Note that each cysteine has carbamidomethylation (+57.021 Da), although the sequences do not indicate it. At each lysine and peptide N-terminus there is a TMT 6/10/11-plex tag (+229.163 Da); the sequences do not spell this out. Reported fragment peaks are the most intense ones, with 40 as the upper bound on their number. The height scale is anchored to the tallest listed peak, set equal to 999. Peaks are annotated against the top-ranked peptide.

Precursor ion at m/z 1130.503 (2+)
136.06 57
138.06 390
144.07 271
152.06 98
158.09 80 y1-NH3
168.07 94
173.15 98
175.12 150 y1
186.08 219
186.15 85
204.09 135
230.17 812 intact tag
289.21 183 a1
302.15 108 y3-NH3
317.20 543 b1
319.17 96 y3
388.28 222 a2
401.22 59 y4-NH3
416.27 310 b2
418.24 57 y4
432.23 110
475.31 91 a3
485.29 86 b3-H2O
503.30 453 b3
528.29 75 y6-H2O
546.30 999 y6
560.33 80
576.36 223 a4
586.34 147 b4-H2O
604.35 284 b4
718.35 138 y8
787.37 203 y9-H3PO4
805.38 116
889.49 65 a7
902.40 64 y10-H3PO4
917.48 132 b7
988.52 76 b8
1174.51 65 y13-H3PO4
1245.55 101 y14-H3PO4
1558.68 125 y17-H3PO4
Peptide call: SVSTPSEAGSQDS[+79.9663]GDGAVGSR
Match confidence: probable, 90%
Also possible: SVSTPSEAGS[+79.9663]QDSGDGAVGSR (outside chance, 10%)
Localization is not certain.
Modifications: phosphorylation on S13 | Intensity explained: 77% | Protein match: Cytoplasmic dynein 1 intermediate chain 2 (Dync1i2, O88487) | Species: Mus musculus

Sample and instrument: The origin of the sample is Mus musculus. Sample conditions: strain: C57BL/6J; material: pancreatic islets.